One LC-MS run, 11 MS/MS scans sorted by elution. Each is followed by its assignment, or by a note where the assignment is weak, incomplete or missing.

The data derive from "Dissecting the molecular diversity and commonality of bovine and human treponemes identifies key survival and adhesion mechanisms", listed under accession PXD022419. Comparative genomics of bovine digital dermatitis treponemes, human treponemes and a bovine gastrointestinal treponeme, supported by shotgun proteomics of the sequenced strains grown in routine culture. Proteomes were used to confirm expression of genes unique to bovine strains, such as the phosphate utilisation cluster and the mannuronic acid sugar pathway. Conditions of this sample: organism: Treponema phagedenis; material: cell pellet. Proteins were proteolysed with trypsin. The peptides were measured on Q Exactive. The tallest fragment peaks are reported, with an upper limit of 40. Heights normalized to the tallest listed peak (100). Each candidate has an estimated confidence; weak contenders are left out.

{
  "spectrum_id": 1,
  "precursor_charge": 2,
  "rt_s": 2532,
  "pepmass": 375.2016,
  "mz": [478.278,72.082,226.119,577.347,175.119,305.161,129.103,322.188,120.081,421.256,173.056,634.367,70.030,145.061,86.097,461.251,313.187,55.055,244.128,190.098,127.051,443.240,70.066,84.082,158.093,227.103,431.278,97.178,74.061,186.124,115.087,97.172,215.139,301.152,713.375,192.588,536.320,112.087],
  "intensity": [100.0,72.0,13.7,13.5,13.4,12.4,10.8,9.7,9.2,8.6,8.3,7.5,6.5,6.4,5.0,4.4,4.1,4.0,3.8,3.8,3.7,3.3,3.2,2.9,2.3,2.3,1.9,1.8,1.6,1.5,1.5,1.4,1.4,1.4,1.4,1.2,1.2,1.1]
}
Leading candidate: N(+0.98)GVGVFR, 99%
Mods: deamidation on N1
Error: +2.5 ppm
Neutral mass: 748.389 Da
Peak annotations: immonium V at 72.082, immonium R-NH3 at 112.087, immonium F at 120.081, a2 at 145.061, y1-NH3 at 158.093, b2 at 173.056, y1 at 175.119, a3 at 244.128, y2-NH3 at 305.161, int GVGV at 313.187, y2 at 322.188, y3 at 421.256, y4-NH3 at 461.251, y4 at 478.278, y5 at 577.347, y6 at 634.367

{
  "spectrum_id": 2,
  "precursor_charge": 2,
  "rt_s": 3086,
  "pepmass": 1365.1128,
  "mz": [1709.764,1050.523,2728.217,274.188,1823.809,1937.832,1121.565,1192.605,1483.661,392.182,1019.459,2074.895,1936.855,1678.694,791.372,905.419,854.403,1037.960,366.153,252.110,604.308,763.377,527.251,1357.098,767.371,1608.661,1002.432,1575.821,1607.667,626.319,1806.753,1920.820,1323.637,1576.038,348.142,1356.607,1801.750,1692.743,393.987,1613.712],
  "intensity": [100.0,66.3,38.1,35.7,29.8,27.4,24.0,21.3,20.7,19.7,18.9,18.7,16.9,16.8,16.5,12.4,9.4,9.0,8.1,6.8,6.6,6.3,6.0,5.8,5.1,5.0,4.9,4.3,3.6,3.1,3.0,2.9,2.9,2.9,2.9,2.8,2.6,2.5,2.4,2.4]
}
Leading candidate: LYDYVHNNPEC(+57.02)MAAPVSYTNDVR with an M+1 precursor, 99%
Mods: carbamidomethylation on C11
Neutral mass: 2728.211 Da (M+1 peak)
Peak annotations: int HN at 252.110, y2 at 274.188, int HNN at 366.153, b3 at 392.182, y5 at 604.308, a6 at 763.377, y6 at 767.371, b6 at 791.372, y7 at 854.403, b7 at 905.419, b8-NH3 at 1002.432, b8 at 1019.459, y18++ at 1037.960, y9 at 1050.523, y10 at 1121.565, y11 at 1192.605, y12 at 1323.637, y13 at 1483.661, b13 at 1607.667, b13 isotope at 1608.661, b14 at 1678.694, y15-NH3 at 1692.743, y15 at 1709.764, y16 at 1823.809, y17-NH3 at 1920.820, y17 at 1937.832, y18 at 2074.895, parent at 2728.217

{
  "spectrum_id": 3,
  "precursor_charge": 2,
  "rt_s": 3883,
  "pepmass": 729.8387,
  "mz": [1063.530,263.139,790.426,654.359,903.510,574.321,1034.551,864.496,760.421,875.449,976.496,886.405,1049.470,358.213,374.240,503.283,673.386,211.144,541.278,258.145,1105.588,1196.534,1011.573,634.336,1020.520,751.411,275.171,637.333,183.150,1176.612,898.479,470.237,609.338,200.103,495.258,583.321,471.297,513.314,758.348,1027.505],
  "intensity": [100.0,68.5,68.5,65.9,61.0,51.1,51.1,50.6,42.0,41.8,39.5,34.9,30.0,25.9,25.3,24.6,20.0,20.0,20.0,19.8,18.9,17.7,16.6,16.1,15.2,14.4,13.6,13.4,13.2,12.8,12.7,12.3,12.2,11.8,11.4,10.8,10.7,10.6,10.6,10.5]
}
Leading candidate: IHAADSYQYFPF, 80%
Neutral mass: 1457.663 Da
Peak annotations: y2 at 263.139, b7 at 758.348, b8 at 886.405, b9 at 1049.470, b10 at 1196.534

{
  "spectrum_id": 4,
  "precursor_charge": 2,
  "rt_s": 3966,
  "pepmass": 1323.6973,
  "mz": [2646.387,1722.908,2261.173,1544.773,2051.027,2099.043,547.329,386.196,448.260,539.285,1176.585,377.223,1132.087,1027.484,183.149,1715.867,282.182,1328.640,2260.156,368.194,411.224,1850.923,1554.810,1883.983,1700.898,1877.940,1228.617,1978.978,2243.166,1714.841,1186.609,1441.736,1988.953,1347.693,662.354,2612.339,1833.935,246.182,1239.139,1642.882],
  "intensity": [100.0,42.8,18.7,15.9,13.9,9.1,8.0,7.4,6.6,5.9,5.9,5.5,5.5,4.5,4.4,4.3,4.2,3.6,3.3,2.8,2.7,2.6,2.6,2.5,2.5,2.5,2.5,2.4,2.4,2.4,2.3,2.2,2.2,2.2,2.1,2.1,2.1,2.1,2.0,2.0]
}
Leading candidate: GLSQPIAEQPALLTTVGQSADVAMVK, carrying a sodium ion in place of a proton (+21.982 Da) at an undetermined site, 40%
Neutral mass: 2645.380 Da
Peak annotations: y2 at 246.182, int PIA at 282.182, b4-H2O at 368.194, y3 at 377.223, b4 at 386.196, int PIAE at 411.224, y4 at 448.260, int PIAEQ at 539.285, y5 at 547.329, y10 at 1027.484, y23-NH3++ at 1186.609, y13 at 1328.640, y14 at 1441.736, y15 at 1554.810, y17 at 1722.908, y18-NH3 at 1833.935, y20 at 2051.027, y22-H2O at 2243.166, y22 at 2261.173, parent at 2646.387

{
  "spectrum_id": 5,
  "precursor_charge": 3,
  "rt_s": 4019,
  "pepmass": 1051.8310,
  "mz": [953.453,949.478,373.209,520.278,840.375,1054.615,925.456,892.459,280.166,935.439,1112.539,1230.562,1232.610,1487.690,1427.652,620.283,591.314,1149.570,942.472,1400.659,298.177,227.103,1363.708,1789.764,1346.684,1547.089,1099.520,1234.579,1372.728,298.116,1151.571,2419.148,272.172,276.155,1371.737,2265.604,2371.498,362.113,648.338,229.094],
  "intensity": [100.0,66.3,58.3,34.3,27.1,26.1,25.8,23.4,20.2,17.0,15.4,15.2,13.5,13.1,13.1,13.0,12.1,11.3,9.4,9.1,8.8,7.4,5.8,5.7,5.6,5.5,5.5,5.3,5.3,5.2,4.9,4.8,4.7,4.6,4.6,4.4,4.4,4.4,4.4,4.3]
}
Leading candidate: AYFHTYGLPVTISNC(+57.02)SNNYGPFQFPEK with an M+2 precursor, 95%
Mods: carbamidomethylation on C15
Neutral mass: 3152.471 Da (M+2 peak)
Peak annotations: int PE at 227.103, int NN at 229.094, y2 at 276.155, int PVT-H2O at 280.166, int PVT at 298.177, int SNC(+57.02) at 362.113, y3 at 373.209, y4 at 520.278, b5 at 620.283, y5 at 648.338, b7 at 840.375, y7 at 892.459, a8 at 925.456, b8-H2O at 935.439, y8 at 949.478, b8 at 953.453, y9 at 1112.539, b10 at 1149.570, b11-H2O at 1232.610, b12 at 1363.708, y12 at 1427.652

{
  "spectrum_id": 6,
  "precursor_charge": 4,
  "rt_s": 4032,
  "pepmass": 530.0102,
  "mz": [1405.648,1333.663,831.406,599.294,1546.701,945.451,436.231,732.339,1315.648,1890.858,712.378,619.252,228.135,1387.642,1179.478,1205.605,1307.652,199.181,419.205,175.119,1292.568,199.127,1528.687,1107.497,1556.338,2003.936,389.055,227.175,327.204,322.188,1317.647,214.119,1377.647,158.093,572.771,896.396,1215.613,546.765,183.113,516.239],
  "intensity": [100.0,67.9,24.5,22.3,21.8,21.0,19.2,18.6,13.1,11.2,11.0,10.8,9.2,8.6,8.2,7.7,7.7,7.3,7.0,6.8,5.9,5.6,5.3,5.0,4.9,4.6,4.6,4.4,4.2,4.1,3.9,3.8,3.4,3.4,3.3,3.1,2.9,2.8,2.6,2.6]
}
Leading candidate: ILVNMPASQGAIGDIYNFR plus a calcium ion in place of two protons (+37.947 Da), site not determined, 90%
Protein: Aldehyde-alcohol dehydrogenase (adhE, A0A0B7H3C5)
Neutral mass: 2116.012 Da
Peak annotations: y1-NH3 at 158.093, y1 at 175.119, a2 at 199.181, int VN at 214.119, b2 at 227.175, y2 at 322.188, int LVN at 327.204, y3-NH3 at 419.205, y3 at 436.231, y4 at 599.294, y5 at 712.378, y16++ at 896.396, a14 at 1377.647, b14-H2O at 1387.642, b14 at 1405.648, y14-H2O at 1528.687, y14 at 1546.701, y17 at 1890.858, y18 at 2003.936

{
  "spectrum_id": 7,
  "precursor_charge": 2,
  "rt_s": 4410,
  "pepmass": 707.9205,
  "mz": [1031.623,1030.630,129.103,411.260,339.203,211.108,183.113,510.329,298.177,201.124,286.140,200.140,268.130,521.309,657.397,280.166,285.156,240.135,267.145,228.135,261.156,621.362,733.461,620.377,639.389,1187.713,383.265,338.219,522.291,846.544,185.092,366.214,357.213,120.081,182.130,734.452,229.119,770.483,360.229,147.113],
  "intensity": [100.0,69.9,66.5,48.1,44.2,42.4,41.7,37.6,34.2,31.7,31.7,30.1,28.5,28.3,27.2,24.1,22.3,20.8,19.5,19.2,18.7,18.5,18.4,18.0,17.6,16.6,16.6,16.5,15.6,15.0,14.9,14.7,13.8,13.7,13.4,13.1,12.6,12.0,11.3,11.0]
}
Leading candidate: unknown
Neutral mass: 1413.826 Da

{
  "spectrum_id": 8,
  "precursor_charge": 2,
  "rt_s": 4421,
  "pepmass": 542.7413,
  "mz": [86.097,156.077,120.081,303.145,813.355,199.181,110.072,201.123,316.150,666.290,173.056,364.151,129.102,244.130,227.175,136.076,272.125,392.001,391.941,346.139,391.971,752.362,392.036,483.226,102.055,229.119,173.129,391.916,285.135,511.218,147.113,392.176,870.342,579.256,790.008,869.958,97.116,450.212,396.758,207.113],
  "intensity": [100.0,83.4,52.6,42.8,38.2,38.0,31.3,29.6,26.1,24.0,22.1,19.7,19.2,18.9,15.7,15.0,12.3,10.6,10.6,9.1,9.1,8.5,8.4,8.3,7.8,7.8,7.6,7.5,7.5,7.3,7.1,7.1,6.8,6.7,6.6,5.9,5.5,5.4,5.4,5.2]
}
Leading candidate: DGVFSEFFH, 99%
Mods: none
Error: +1.7 ppm
Protein: NAD(P)-dependent alcohol dehydrogenase (adh, A0A0B7H1Q9)
Neutral mass: 1083.468 Da
Peak annotations: immonium E at 102.055, immonium H at 110.072, immonium F at 120.081, y1 at 156.077, b2 at 173.056, a3 at 244.130, b3 at 272.125, y2-H2O at 285.135, y2 at 303.145, int FSE-H2O at 346.139, int FSE at 364.151, y3 at 450.212, int FSEF at 511.218, y4 at 579.256, y5 at 666.290, y6 at 813.355

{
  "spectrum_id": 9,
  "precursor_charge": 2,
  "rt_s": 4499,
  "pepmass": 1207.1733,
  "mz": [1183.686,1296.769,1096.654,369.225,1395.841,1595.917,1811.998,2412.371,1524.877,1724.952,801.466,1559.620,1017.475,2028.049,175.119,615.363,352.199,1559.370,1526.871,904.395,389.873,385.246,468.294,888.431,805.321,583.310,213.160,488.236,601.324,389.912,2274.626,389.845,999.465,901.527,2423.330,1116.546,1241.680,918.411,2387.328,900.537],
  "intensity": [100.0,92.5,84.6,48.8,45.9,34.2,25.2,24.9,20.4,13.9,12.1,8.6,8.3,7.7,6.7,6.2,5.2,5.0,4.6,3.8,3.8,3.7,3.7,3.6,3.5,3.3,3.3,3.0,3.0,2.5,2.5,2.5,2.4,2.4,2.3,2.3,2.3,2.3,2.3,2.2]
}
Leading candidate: AFSPLATLDEAIKRIANANIQR with an M+1 precursor, 45%
Neutral mass: 2412.332 Da (M+1 peak)
Peak annotations: y1 at 175.119, y5 at 601.324, b11 at 1116.546, y10 at 1183.686, y11 at 1296.769, y15 at 1724.952, b17 at 1811.998

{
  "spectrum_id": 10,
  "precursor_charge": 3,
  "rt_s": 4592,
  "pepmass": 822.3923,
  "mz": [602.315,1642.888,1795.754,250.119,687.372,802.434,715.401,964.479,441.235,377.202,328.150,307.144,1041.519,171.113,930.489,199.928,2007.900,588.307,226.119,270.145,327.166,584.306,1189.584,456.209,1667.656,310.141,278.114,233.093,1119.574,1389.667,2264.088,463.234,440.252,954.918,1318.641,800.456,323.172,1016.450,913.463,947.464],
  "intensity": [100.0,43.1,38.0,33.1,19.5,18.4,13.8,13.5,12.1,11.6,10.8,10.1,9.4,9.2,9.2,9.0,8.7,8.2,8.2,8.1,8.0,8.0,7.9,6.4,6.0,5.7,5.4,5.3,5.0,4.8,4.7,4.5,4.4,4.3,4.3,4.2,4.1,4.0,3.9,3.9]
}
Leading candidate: GLTSVVIPDTVESIGYDAFGVC(+57.02)K with a calcium ion in place of two protons (+37.947 Da) (unlocalised), 40%
Neutral mass: 2464.155 Da
Peak annotations: b2 at 171.113, y2 at 307.144, b5-H2O at 440.252, y4 at 463.234, y17++ at 954.918, y9 at 1016.450, y16 at 1795.754, y18 at 2007.900

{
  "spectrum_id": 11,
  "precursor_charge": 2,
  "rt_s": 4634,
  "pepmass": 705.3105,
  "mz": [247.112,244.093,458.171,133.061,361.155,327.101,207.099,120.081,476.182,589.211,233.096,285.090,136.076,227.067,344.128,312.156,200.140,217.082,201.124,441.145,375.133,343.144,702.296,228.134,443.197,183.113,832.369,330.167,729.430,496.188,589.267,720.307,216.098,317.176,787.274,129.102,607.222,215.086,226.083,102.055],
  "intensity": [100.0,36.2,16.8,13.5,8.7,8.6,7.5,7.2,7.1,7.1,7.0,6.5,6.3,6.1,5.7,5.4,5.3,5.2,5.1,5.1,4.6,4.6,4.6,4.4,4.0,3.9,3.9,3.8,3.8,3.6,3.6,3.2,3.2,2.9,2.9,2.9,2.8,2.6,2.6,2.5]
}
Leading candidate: DQMTMLSEINPM, 99%
Mods: none
Error: +2.0 ppm
Neutral mass: 1408.606 Da
Peak annotations: immonium E at 102.055, int LS-H2O at 183.113, int IN-CO at 200.140, int LS at 201.124, int MT-H2O at 215.086, a2 at 216.098, int SE at 217.082, b2-H2O at 226.083, b2-NH3 at 227.067, int IN at 228.134, int MT at 233.096, b2 at 244.093, y2 at 247.112, int LSE-H2O at 312.156, int LSE at 330.167, y3-H2O at 343.144, y3-NH3 at 344.128, y3 at 361.155, b3 at 375.133, b4-H2O at 458.171, b4 at 476.182, b5-H2O at 589.211, b5 at 607.222, b6-H2O at 702.296, b6 at 720.307